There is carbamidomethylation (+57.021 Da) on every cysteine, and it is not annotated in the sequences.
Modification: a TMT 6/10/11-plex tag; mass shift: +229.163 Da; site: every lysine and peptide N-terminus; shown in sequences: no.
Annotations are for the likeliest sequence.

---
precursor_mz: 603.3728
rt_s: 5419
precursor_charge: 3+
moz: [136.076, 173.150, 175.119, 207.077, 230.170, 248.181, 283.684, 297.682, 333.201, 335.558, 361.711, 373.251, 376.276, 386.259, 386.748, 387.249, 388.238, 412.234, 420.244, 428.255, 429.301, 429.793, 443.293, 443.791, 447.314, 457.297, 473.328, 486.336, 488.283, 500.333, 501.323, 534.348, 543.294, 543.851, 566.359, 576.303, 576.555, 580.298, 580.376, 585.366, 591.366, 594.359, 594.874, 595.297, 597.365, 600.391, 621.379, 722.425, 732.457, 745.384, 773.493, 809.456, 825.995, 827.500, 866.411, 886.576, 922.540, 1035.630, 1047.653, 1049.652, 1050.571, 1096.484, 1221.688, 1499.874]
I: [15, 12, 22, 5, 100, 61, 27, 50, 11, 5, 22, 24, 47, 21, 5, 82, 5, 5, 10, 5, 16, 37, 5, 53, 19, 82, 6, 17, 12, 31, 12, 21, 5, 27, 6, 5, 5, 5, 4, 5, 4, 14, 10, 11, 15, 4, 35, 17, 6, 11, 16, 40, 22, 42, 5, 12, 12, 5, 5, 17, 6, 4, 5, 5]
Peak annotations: [(376.276, "y1"), (447.314, "y2"), (534.348, "y3"), (621.379, "y4"), (722.425, "y5"), (809.456, "y6"), (922.540, "y7"), (1035.630, "y8"), (1221.688, "y10"), (773.493, "b3"), (387.249, "b3++"), (886.576, "b4"), (443.791, "b4++"), (500.333, "b5++"), (543.851, "b6++"), (429.301, "y2-H2O"), (585.366, "b7-H2O++"), (597.365, "precursor-H2O+++"), (230.170, "tag ion")]
Peptide: KGELISTSSAK [almost certain, 99%]
Modifications: only the fixed ones | Chemical formula: C71[13C]12H145N16[15N]3O24 | Calculated mass: 1807.1023 Da | Explained intensity: 45% | Source protein: Hemicentin-1 (HMCN1, Q96RW7) | Position in protein: 1017-1027 | Organism: Homo sapiens | Measured neutral mass: 1807.097 Da

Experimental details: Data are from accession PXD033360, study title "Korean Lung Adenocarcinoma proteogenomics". Sampled organism(s): Homo sapiens. Recorded for this sample: material: lung tissue; clinical group: never-smoker lung adenocarcinoma without EGFR or ALK alteration; extract: tryptic peptides, high-pH reversed-phase fraction, global proteome; fraction: 12. Proteins were cut into peptides with trypsin. MS2 spectra: HCD, acquired on Q Exactive.